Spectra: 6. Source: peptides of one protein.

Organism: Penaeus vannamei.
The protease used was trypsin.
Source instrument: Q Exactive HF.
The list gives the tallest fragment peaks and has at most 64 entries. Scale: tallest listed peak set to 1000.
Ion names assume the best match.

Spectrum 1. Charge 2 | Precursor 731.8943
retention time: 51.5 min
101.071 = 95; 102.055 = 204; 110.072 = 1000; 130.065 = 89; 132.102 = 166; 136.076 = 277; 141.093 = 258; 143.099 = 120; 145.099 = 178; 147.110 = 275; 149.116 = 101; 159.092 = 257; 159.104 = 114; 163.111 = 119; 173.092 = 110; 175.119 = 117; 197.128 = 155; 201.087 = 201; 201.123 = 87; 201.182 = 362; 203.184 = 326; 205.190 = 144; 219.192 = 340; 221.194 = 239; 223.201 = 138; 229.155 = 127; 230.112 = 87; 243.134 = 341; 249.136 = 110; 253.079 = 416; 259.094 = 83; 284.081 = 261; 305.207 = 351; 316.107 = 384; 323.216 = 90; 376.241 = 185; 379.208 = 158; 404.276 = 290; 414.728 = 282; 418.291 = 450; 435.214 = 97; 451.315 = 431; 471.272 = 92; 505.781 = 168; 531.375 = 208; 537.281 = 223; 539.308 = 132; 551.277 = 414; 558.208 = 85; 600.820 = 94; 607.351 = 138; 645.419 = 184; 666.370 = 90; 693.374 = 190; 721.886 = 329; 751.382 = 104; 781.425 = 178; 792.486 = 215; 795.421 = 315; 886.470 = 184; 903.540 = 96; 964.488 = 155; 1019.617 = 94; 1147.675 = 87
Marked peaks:
110.072 → Imm-H
418.291 → b1
316.107 → y2
792.486 → b4
531.375 → b2
645.419 → b3
101.071 → Imm-Q
1019.617 → b6
1147.675 → b7
558.208 → y4
Putative peptide: (+304.21)-LINFINQHC(+57.02) - near certain

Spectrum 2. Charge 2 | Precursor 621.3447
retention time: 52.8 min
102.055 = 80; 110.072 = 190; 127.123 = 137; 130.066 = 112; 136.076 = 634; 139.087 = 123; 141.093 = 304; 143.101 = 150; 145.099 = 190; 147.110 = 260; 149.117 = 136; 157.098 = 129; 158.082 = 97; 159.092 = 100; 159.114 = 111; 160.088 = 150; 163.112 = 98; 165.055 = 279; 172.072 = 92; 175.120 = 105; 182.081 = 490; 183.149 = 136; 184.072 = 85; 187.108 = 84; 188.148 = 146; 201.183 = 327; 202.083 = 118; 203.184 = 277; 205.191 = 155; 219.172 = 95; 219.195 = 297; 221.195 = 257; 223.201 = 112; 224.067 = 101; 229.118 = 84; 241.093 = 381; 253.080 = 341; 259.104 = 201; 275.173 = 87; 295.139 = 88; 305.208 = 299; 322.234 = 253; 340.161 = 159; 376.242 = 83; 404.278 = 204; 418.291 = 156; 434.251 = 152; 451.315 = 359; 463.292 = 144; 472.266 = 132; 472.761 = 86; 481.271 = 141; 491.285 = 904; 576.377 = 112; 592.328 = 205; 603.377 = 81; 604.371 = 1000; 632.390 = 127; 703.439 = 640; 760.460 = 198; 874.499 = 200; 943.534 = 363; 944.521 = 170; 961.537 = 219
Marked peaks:
604.371 → b2
491.285 → b1
703.439 → b3
136.076 → Imm-Y
182.081 → y1
241.093 → GNS-H2O internal
943.534 → b6-H2O
961.537 → b6
259.104 → GNS internal
874.499 → b5
760.460 → b4
944.521 → b6-NH3
463.292 → a1
576.377 → a2
159.092 → Imm-W
Putative peptide: (+304.21)-WLVGNSVY - near certain

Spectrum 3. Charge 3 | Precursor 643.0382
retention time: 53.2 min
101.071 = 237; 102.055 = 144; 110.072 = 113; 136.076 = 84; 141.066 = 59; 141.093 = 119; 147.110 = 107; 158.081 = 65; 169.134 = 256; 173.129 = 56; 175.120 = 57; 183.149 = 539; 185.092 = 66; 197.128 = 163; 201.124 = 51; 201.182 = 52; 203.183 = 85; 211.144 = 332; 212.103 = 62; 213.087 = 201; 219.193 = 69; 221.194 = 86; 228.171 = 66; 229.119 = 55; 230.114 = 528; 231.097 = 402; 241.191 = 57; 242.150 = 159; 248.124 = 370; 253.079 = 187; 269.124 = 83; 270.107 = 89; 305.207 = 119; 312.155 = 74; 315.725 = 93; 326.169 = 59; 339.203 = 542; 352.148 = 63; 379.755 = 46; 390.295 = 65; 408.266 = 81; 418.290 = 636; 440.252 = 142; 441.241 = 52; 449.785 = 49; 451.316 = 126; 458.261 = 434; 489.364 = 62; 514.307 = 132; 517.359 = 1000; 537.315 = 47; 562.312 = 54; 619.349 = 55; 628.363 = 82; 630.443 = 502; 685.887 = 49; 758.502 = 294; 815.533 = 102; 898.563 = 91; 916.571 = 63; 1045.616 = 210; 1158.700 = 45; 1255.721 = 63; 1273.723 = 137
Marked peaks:
517.359 → b2
418.290 → b1
339.203 → PIQ internal
183.149 → PI-CO internal
230.114 → y2-H2O
630.443 → b3
458.261 → y4
231.097 → y2-NH3
248.124 → y2
211.144 → PI internal
758.502 → b4
169.134 → PV-CO internal
101.071 → Imm-Q
1045.616 → b7
213.087 → DP internal
197.128 → PV internal
242.150 → IQ internal
102.055 → y1-H2O
440.252 → y4-H2O
1273.723 → b9
815.533 → b5
898.563 → b6-H2O
312.155 → DPV internal
185.092 → DP-CO internal
390.295 → a1
916.571 → b6
1255.721 → b9-H2O
489.364 → a2
326.169 → IDP internal
229.119 → ID internal
441.241 → y4-NH3
201.124 → ID-CO internal
1158.700 → b8
Putative peptide: (+304.21)-LVIQGTEIDPVPIQT - near certain

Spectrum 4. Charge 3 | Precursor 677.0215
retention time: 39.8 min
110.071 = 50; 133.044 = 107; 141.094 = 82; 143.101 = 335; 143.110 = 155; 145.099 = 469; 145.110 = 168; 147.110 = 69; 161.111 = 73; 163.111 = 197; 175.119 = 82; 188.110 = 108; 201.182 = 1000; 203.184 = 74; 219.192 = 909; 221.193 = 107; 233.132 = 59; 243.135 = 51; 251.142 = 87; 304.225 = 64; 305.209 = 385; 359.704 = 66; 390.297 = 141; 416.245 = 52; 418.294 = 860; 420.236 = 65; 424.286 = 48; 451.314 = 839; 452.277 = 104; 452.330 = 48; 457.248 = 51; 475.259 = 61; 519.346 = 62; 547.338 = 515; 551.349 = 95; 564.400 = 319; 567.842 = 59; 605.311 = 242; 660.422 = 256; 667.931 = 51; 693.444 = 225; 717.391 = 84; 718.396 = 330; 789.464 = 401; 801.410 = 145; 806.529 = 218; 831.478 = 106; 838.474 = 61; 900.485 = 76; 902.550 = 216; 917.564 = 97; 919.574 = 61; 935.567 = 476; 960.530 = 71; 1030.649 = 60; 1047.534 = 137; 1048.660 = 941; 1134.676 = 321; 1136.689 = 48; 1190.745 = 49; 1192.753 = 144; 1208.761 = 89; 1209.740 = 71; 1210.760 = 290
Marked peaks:
451.314 → y1
305.209 → whole tag
718.396 → b4
564.400 → y2
605.311 → b3
133.044 → Imm-C(cam)
831.478 → b5
960.530 → b6
420.236 → b1
838.474 → y4
Putative peptide: (+304.21)-DANLIEC(+57.02)AC(+57.02)NIK(+304.21) - near certain

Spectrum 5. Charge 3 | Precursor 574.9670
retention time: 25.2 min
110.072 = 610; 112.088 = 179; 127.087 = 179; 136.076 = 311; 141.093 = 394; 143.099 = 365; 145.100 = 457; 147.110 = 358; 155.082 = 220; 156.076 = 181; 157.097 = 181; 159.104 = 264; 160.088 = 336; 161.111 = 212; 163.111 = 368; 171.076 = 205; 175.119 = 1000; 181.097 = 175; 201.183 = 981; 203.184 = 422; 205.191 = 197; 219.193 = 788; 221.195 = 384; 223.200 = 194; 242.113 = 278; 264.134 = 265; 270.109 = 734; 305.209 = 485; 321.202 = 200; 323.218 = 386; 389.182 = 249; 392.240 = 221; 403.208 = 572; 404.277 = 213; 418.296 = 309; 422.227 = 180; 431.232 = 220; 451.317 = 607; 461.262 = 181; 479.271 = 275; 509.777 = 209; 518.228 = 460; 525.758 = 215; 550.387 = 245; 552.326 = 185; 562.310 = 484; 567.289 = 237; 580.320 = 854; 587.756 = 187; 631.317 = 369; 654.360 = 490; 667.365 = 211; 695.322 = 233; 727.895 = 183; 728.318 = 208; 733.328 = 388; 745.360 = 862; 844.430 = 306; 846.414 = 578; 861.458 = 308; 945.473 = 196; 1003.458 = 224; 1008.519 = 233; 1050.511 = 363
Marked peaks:
175.119 → y1
745.360 → y6
580.320 → b3
403.208 → y3
562.310 → b3-H2O
518.228 → y4
631.317 → y5
861.458 → b6-H2O
844.430 → y7
479.271 → b2
392.240 → b1
728.318 → y6-NH3
945.473 → y8
552.326 → a3
461.262 → b2-H2O
112.088 → Imm-R-NH3
Putative peptide: (+304.21)-SSTPTTVNLDNNR - near certain

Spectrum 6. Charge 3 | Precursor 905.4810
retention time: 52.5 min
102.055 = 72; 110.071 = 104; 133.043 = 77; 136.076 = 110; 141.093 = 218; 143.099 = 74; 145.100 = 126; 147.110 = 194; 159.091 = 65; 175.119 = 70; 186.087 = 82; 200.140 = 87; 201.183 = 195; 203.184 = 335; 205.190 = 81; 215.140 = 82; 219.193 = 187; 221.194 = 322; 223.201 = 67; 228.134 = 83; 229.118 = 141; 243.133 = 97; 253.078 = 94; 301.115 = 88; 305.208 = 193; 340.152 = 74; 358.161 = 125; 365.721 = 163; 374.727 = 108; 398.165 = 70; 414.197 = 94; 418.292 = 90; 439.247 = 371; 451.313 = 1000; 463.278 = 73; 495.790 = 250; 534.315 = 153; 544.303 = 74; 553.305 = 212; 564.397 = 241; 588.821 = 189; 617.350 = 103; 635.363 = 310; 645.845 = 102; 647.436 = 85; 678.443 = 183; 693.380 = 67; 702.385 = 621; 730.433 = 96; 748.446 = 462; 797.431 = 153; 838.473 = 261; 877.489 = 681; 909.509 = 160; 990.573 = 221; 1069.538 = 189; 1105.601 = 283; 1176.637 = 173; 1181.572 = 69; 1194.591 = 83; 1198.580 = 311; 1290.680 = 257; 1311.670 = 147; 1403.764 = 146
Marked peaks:
451.313 → y1
877.489 → b6
748.446 → b5
1198.580 → y7
635.363 → b4
1105.601 → b8
838.473 → y4
1290.680 → b10
564.397 → y2
990.573 → b7
1069.538 → y6
678.443 → y3
1176.637 → b9
909.509 → y5
534.315 → b3
1311.670 → y8
1403.764 → b11
229.118 → LD internal
358.161 → ELD internal
617.350 → b4-H2O
243.133 → IE internal
730.433 → b5-H2O
414.197 → LDAN internal
301.115 → DAN internal
200.140 → NL-CO internal
228.134 → NL internal
186.087 → AN internal
215.140 → TI internal
133.043 → Imm-C(cam)
340.152 → ELD-H2O internal
463.278 → b2
102.055 → Imm-E
Putative peptide: (+304.21)-GTATIELDANLIEC(+57.02)AC(+57.02)NIK(+304.21) - near certain

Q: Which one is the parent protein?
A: Oplophorus-luciferin 2-monooxygenase non-catalytic subunit (C7M84_006062, A0A423TG08).

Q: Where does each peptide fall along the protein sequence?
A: LVIQGTEIDPVPIQT (87-101), SSTPTTVNLDNNR (252-264), GTATIELDANLIECACNIK (306-324), DANLIECACNIK (313-324), WLVGNSVY (325-332), LINFINQHC (353-361).

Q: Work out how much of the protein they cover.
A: Coverage 18% (64/361 residues).